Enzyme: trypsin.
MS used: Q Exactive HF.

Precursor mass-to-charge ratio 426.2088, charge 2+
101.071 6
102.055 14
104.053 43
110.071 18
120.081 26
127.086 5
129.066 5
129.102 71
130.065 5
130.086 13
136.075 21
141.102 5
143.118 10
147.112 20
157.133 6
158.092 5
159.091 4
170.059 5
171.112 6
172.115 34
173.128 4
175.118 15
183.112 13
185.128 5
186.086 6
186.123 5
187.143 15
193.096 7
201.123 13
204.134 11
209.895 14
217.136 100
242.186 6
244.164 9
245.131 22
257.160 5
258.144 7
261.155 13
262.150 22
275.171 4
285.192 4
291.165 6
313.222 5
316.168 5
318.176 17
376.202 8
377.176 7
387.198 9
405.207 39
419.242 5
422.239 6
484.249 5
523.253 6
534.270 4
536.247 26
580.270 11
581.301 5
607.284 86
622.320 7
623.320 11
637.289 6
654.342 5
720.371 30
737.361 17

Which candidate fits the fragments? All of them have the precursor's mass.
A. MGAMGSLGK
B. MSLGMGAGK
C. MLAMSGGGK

C (MLAMSGGGK). b and y ions with a match: 3 for A, 4 for B and 10 for C.

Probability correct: 0.99
Explained peaks:
ion	m/z
M immonium	104.053
y1-H2O+	129.102
y1-NH3+	130.086
y1+	147.112
int LA-CO	157.133
int LA	185.128
y2-H2O+	186.123
y2+	204.134
a2+	217.136
b2+	245.131
y3+	261.155
b3+	316.168
y4+	318.176
y5-H2O+	387.198
y5+	405.207
y6+	536.247
y7+	607.284
y8+	720.371